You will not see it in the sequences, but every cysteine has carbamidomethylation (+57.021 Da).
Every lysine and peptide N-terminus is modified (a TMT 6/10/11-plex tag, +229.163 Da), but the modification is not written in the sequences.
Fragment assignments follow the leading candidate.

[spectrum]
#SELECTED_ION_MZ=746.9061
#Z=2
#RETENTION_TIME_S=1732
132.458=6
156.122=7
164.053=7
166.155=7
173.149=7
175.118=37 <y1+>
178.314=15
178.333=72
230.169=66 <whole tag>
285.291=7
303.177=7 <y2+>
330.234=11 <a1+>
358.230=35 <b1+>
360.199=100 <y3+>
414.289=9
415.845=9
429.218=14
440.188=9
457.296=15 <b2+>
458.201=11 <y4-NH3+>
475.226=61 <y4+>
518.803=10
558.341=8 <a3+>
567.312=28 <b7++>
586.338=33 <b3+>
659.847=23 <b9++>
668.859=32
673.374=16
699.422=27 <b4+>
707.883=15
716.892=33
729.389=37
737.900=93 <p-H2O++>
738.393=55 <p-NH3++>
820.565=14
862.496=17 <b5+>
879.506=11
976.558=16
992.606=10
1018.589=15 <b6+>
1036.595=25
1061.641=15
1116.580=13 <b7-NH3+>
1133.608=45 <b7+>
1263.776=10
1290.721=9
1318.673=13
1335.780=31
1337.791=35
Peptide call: QVELYRN[Deamidated]GQR [0.99]
Elemental formula: C61[13C]4H106N19[15N]O20 | Calculated mass: 1491.7997 Da | Share of listed intensity explained: 58% | Species: Homo sapiens | Observed mass: 1491.798 Da

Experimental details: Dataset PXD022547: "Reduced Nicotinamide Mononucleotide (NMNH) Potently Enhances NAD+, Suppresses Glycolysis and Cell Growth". Biological source: Homo sapiens. Sample details: material: cultured cells. Proteins were proteolysed with trypsin. MS2 spectra: HCD, acquired on Orbitrap Fusion Lumos.